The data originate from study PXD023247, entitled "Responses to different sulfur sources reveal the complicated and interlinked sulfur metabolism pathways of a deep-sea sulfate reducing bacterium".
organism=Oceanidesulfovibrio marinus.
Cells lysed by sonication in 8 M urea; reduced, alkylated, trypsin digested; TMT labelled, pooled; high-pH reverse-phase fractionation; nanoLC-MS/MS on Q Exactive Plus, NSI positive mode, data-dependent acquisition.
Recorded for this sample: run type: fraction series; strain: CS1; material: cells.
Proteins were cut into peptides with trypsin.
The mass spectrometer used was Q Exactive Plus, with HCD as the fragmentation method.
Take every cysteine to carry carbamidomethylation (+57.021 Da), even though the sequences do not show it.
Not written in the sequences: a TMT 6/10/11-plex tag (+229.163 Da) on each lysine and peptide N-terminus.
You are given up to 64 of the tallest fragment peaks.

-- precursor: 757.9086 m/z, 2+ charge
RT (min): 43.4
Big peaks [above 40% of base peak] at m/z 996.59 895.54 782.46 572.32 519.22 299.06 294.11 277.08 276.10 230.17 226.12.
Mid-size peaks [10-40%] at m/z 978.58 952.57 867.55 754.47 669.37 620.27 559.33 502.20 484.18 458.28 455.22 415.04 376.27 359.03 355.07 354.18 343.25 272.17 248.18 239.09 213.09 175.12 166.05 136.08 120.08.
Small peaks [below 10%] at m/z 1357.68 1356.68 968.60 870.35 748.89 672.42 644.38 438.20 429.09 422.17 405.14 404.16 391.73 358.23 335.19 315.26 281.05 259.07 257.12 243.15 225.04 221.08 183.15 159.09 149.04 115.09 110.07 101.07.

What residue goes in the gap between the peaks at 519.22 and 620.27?
Gap: 101.05 | Match: threonine (T) | Residue mass: 101.05

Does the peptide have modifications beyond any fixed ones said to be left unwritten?
Yes. To report: oxidation on M11.

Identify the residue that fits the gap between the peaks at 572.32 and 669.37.
The distance between the peaks is 97.05, which fits the residue mass of proline (P), 97.05.

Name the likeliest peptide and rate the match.
* LDNPLLTPQQM(ox) - 99%

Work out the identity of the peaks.
166.05 y1, 294.11 y2, 422.17 y3, 519.22 y4, 620.27 y5, 343.25 b1, 458.28 b2, 572.32 b3, 669.37 b4, 782.46 b5, 895.54 b6, 996.59 b7, 276.10 y2-H2O, 277.08 y2-NH3, 404.16 y3-H2O, 405.14 y3-NH3, 455.22 y4-CH4SO, 502.20 y4-NH3, 978.58 b7-H2O, 315.26 a1, 754.47 a5, 867.55 a6, 968.60 a7, 226.12 PQ internal, 257.12 QQ internal, 354.18 PQQ internal, 101.07 imm. Q, 230.17 cleaved tag